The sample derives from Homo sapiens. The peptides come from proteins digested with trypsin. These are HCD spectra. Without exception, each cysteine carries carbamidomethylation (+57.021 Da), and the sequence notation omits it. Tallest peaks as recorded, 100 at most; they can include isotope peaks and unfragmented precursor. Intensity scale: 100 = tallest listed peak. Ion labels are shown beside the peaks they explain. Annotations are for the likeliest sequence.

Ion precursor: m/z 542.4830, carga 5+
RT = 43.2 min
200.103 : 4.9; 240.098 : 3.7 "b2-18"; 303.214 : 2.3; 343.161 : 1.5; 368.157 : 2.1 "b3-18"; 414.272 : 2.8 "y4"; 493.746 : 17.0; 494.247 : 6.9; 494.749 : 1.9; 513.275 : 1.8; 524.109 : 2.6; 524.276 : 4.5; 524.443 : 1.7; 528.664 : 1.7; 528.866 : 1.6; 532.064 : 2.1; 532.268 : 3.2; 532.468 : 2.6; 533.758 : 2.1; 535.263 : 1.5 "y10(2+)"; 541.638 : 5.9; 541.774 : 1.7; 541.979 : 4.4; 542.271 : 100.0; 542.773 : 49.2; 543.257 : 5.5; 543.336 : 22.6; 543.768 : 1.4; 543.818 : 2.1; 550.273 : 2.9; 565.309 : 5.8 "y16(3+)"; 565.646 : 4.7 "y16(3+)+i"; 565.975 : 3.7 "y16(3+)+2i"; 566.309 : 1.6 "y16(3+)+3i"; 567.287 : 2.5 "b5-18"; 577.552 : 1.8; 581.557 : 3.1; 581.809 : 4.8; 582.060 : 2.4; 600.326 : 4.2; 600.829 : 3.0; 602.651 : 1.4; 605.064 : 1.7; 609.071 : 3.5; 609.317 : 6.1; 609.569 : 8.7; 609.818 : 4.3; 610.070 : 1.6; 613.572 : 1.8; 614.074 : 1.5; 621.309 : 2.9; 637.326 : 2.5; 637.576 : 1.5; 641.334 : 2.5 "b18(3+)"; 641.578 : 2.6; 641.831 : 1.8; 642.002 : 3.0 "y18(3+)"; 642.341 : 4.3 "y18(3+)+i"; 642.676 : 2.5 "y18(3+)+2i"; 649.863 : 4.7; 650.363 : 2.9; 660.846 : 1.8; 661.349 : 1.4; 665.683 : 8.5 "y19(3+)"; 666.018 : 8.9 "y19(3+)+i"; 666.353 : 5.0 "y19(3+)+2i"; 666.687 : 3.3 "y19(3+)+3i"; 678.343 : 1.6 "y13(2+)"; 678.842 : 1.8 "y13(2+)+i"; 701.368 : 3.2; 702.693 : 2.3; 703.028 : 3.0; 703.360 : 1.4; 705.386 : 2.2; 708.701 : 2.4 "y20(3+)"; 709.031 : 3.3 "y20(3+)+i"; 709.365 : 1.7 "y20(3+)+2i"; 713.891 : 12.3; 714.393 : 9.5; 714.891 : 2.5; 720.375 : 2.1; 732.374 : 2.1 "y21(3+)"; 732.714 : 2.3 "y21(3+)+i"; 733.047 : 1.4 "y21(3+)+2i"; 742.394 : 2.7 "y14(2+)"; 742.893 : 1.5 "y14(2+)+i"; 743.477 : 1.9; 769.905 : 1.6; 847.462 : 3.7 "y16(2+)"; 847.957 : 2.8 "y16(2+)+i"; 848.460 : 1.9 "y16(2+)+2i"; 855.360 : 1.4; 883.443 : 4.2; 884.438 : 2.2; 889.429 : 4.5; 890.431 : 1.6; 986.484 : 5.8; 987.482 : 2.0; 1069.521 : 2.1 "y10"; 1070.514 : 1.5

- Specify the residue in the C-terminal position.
  K, that is, lysine.

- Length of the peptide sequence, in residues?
  Residues: 25.

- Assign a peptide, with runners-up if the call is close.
  EQQKAEATEPLKSAKPGQEEDGPLK - very high, 99%

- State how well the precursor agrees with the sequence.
  Calculation gives m/z 542.4806, hence an error of +4.5 ppm.

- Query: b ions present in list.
  b18.